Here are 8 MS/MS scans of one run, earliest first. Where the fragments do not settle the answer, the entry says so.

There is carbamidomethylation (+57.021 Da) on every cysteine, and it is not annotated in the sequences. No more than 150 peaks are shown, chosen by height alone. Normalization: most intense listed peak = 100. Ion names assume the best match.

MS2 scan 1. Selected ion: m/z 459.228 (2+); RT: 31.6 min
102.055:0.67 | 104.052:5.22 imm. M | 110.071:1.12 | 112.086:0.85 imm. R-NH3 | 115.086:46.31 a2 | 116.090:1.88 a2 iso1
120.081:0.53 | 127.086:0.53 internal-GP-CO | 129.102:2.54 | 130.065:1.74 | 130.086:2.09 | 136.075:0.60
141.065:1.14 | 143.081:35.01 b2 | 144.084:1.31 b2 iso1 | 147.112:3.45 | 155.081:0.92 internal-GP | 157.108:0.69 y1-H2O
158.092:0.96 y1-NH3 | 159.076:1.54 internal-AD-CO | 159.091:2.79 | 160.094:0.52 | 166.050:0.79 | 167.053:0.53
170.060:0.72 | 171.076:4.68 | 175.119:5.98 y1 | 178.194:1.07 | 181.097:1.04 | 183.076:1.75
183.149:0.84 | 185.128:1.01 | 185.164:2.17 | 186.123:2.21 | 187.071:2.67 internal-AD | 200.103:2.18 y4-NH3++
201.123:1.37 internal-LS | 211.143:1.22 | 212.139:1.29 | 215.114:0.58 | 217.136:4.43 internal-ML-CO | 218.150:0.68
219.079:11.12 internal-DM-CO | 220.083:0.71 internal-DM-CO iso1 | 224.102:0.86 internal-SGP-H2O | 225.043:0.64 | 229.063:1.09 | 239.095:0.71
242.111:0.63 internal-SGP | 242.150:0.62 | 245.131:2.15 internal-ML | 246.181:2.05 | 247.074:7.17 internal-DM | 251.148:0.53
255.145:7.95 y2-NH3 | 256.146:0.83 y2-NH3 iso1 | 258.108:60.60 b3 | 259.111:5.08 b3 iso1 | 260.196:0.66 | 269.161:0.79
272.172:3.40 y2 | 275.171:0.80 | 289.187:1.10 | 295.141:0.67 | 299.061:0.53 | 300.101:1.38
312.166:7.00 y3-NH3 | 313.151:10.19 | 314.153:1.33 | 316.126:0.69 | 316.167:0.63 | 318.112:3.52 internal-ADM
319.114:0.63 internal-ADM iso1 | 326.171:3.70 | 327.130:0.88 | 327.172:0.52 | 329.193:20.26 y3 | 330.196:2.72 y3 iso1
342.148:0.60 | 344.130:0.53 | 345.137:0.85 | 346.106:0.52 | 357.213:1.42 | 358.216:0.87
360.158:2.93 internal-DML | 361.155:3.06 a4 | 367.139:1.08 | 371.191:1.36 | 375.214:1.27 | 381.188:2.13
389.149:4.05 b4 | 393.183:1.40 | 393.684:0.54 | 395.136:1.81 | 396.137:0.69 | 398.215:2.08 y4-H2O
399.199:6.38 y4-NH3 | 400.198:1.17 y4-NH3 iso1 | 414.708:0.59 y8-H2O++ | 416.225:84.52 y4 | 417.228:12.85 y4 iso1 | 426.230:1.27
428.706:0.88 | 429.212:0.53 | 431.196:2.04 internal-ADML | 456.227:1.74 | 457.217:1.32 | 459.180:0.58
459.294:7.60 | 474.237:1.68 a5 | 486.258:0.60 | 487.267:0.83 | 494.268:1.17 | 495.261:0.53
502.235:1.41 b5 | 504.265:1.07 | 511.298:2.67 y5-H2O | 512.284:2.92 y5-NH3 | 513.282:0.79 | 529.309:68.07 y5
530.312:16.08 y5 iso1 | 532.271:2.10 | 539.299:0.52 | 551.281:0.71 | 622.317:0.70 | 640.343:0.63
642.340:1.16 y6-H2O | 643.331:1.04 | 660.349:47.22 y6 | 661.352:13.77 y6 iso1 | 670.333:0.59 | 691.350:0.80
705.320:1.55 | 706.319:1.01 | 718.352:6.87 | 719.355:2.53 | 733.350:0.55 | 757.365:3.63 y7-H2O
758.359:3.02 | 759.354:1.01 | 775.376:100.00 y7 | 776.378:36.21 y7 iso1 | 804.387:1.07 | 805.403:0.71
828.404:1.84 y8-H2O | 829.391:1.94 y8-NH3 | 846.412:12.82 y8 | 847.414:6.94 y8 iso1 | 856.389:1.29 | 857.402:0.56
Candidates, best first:
1. AADMLSGPR | 0.99

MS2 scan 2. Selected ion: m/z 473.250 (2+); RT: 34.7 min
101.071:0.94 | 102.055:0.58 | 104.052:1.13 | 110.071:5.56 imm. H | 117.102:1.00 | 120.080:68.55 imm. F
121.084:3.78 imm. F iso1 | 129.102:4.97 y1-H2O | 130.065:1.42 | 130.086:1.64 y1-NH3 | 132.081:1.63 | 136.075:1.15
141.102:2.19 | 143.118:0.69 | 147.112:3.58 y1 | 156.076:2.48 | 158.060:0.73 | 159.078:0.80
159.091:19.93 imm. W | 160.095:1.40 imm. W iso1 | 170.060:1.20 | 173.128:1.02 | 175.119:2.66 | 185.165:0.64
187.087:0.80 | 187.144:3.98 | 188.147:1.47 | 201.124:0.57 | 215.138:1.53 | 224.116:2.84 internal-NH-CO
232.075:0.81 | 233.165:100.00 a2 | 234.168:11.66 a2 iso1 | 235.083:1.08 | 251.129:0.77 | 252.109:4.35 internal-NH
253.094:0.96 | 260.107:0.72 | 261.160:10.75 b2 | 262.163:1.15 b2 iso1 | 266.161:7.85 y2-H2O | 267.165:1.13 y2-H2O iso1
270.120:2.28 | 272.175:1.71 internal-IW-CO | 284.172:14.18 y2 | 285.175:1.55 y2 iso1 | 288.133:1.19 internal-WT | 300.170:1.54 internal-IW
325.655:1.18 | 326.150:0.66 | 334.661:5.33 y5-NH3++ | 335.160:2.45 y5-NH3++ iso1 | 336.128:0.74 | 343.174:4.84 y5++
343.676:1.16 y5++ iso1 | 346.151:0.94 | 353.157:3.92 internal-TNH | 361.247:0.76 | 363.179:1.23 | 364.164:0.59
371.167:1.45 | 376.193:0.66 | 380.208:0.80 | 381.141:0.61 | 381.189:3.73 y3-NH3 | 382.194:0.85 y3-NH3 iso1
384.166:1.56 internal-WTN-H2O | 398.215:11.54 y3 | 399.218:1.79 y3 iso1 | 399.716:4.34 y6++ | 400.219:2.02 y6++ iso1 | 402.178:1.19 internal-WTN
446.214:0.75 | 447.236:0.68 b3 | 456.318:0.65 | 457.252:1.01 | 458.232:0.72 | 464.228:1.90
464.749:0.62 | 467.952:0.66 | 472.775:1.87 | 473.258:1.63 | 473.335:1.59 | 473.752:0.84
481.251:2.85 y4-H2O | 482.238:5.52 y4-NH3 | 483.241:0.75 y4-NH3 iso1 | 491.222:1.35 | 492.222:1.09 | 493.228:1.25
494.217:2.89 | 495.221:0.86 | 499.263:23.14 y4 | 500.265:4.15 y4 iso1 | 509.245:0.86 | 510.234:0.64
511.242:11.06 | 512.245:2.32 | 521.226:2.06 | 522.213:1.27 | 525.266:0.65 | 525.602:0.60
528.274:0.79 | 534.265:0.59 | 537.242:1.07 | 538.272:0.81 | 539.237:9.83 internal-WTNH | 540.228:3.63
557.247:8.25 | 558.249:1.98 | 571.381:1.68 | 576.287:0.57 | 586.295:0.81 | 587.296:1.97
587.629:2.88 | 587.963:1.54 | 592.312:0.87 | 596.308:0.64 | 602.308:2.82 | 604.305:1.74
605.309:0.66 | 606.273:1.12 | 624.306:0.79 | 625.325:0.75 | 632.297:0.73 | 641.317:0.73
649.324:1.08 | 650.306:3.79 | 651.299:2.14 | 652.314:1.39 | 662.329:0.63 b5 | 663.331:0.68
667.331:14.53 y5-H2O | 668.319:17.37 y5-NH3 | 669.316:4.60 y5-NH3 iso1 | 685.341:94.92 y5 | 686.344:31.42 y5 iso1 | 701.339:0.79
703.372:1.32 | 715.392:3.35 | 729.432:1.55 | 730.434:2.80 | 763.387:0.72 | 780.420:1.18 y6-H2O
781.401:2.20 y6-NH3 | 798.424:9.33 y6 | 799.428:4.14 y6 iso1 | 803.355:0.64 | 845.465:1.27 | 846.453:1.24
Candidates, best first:
1. FIWTNHK | 0.99

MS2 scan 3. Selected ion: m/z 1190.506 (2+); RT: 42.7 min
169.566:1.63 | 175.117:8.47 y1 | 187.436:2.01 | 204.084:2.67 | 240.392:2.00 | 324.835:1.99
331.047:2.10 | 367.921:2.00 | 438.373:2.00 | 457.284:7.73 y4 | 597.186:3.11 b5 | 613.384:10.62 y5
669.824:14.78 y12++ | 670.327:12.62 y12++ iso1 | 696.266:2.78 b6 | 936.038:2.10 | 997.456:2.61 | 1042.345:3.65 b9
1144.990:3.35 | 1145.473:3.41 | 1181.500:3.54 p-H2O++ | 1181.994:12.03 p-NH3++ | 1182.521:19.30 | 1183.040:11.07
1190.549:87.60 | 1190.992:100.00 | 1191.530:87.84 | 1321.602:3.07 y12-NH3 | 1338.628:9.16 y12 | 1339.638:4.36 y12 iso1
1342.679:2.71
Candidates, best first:
1. GSYECVCADGFTSMSDRPGKR | 0.90

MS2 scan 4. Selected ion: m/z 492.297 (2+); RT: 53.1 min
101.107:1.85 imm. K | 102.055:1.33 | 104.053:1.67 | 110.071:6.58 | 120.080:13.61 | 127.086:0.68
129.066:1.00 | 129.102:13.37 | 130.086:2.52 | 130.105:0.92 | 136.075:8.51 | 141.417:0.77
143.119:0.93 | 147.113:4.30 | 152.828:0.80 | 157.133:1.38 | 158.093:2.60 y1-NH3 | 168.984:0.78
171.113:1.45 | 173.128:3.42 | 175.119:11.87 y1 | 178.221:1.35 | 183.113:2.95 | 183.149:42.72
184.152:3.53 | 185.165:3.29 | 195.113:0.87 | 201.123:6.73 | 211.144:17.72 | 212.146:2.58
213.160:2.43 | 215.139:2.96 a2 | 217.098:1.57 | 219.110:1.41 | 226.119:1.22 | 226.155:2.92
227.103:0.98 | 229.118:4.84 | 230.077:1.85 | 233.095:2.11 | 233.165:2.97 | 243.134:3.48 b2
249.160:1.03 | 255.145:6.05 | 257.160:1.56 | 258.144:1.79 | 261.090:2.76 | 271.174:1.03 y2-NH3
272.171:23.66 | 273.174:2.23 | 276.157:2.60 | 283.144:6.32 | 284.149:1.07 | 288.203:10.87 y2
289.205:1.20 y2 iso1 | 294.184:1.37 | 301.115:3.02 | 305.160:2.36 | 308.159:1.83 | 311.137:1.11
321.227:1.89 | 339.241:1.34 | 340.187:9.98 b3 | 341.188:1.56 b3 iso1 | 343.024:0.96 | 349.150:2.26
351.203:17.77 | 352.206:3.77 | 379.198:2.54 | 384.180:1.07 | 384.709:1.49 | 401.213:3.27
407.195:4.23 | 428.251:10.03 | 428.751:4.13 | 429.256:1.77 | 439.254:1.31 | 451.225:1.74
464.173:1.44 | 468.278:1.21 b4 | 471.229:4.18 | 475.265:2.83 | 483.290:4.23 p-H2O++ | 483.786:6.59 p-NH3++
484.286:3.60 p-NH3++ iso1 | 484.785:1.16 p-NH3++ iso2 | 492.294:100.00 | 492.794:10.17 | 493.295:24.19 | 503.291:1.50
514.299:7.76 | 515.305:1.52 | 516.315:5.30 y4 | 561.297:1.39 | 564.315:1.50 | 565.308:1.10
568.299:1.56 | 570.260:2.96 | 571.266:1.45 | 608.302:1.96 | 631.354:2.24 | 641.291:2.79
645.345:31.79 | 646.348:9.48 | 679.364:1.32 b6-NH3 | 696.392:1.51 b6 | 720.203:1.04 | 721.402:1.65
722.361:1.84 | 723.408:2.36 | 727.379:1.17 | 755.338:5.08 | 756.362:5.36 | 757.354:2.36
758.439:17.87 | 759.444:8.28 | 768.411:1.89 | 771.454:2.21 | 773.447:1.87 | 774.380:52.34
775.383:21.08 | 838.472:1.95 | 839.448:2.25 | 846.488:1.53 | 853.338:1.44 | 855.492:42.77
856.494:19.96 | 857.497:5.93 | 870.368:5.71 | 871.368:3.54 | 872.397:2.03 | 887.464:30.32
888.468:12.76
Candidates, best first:
1. [+42.0106]-LSPKDILR | 0.85

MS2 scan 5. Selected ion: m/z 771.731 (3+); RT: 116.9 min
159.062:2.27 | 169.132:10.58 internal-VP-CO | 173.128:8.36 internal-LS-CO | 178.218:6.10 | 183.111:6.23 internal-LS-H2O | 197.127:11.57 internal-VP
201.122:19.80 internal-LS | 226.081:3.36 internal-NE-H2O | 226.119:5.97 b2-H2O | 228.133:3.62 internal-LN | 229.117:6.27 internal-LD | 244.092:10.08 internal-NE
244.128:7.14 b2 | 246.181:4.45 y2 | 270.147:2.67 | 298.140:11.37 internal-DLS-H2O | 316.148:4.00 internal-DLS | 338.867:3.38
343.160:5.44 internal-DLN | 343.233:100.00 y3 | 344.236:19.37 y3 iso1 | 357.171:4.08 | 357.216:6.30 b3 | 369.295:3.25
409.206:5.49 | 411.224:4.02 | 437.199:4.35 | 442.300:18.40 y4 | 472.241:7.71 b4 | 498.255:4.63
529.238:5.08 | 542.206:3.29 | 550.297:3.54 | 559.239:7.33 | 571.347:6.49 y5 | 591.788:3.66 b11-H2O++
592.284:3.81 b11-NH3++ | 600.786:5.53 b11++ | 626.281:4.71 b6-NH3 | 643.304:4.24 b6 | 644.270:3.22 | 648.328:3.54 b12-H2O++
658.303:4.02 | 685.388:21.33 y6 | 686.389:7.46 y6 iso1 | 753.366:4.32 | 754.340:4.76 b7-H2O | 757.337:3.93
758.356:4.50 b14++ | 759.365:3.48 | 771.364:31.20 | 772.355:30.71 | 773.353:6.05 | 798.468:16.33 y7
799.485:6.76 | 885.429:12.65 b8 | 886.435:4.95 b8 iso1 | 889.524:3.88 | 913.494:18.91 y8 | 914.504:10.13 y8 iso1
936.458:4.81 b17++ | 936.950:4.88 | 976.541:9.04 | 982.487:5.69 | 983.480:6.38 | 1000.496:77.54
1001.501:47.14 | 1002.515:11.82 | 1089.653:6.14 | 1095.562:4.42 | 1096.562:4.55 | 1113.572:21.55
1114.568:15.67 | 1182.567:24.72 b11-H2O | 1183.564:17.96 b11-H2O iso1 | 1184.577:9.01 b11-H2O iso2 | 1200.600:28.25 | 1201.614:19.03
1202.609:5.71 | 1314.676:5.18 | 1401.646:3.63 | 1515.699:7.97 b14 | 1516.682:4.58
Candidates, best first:
1. DKLDGNELDLSLSDLNEVPVK | 0.99

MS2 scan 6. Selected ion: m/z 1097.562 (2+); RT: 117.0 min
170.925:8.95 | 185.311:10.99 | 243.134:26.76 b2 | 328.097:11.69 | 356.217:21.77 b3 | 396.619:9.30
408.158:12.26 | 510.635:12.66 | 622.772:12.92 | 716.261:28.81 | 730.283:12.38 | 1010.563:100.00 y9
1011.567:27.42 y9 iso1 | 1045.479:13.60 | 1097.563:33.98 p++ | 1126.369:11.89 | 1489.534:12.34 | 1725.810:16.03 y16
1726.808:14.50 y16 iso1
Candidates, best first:
1. ELLIPCSAQGDPPPVVSWTK | 0.60

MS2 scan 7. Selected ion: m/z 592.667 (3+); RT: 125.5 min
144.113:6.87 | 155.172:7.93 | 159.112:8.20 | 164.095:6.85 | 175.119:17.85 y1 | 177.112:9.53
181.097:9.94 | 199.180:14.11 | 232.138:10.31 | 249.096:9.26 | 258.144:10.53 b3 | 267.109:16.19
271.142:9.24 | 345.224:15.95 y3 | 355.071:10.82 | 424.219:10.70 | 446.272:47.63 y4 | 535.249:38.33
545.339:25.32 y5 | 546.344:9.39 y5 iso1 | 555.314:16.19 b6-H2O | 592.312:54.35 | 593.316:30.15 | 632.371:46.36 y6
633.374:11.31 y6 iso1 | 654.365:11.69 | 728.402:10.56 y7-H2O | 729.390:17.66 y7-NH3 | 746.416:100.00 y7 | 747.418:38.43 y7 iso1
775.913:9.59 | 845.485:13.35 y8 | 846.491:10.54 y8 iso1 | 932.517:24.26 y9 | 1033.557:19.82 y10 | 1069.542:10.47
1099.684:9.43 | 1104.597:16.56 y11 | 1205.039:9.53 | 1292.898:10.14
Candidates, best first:
1. SGLTTLVATSVNSVTGIR | 0.99

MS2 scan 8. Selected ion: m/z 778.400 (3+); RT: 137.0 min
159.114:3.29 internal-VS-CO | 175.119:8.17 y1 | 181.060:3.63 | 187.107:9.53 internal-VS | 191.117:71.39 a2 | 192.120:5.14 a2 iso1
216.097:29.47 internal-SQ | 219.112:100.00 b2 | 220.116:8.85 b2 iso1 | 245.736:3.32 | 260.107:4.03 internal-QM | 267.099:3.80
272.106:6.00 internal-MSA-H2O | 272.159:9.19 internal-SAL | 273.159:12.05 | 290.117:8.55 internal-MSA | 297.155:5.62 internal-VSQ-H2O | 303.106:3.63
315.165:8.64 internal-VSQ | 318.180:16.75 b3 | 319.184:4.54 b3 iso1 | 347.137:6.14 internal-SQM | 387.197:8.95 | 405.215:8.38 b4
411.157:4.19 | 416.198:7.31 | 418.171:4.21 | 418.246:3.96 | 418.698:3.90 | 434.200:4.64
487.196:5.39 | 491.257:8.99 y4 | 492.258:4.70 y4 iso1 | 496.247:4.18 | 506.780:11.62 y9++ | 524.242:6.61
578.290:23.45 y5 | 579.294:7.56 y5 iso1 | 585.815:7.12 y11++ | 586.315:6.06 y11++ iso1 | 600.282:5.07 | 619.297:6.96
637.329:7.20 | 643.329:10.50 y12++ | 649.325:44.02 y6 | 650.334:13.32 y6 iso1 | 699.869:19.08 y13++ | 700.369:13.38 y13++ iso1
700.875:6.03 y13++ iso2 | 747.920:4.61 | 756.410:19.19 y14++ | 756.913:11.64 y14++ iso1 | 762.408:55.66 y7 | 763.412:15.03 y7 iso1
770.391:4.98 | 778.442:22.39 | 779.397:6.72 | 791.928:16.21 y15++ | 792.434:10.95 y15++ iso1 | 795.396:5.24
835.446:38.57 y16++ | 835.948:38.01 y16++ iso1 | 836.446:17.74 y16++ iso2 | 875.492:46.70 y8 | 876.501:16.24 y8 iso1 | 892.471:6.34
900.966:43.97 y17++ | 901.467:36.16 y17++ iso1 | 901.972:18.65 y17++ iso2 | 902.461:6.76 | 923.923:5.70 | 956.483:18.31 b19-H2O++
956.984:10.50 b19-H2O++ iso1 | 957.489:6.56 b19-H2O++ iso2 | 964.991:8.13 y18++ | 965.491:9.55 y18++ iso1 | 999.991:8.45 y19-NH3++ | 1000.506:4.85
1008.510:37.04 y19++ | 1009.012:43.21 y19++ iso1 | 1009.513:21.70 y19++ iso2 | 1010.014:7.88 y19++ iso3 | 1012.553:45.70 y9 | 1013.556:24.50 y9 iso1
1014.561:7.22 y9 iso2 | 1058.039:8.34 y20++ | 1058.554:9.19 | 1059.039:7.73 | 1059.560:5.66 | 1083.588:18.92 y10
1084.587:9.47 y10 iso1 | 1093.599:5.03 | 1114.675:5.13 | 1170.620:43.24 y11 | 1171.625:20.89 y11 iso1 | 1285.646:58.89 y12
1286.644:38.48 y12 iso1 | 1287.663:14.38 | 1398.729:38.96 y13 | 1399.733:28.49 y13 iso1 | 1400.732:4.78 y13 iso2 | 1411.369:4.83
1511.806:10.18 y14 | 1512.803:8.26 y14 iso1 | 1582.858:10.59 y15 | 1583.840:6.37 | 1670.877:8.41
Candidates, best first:
1. FAVSQMSALLDSAHLLASSTQR | 0.99

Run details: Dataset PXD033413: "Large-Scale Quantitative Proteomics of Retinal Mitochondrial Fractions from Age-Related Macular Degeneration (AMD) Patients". The origin of the sample is Homo sapiens. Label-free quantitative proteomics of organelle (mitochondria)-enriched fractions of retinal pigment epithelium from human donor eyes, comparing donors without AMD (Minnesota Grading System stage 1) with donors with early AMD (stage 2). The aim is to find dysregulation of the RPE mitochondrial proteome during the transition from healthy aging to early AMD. Recorded for this sample: material: retinal pigment epithelium, organelle-enriched fraction; clinical group: early AMD (Minnesota Grading System stage 2). The protein sample was treated with trypsin for digestion. Spectrometer: Orbitrap Fusion Lumos.